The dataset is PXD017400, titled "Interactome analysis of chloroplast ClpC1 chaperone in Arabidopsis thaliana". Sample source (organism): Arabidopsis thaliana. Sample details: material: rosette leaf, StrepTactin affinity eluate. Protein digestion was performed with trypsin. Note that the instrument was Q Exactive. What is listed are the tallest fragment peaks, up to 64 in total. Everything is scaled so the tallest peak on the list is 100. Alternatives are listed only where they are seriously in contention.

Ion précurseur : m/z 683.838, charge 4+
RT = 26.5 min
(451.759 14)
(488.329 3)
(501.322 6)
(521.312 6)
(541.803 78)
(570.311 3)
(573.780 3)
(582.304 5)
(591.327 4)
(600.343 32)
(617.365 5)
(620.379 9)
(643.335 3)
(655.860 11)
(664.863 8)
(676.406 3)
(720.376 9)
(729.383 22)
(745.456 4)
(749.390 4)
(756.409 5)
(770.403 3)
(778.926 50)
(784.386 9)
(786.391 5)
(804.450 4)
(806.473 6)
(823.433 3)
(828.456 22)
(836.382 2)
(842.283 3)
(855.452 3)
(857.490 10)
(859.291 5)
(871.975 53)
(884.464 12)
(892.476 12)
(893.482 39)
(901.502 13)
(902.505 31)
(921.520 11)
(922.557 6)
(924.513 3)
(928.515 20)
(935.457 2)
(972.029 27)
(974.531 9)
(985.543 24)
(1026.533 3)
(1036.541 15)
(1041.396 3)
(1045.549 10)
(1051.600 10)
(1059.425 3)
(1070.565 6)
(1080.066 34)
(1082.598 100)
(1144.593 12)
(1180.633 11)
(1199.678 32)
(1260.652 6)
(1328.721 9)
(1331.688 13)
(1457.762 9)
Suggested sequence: NDNTESESLSVVEEPKNDKELSLR
Match confidence: almost certain, 99%
Modifications: none
Intensity explained: 44%
Bond coverage: 15 of 23
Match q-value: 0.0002
Measured neutral mass: 2731.323 Da
Residues whose order the peaks leave open: N1-T4, P15-K16, N17-D18, L21-R24
Ion assignments:
* 488.329 = y4
* 617.365 = y5
* 745.456 = y6
* 974.531 = y8
* 1199.678 = y10
* 600.343 = y10^2
* 1328.721 = y11
* 664.863 = y11^2
* 1457.762 = y12
* 729.383 = y12^2
* 778.926 = y13^2
* 828.456 = y14^2
* 871.975 = y15^2
* 928.515 = y16^2
* 972.029 = y17^2
* 1036.541 = y18^2
* 1080.066 = y19^2
* 720.376 = y19^3
* 1144.593 = y20^2
* 655.860 = y11-H2O^2
* 770.403 = y13-NH3^2
* 1059.425 = b10-H2O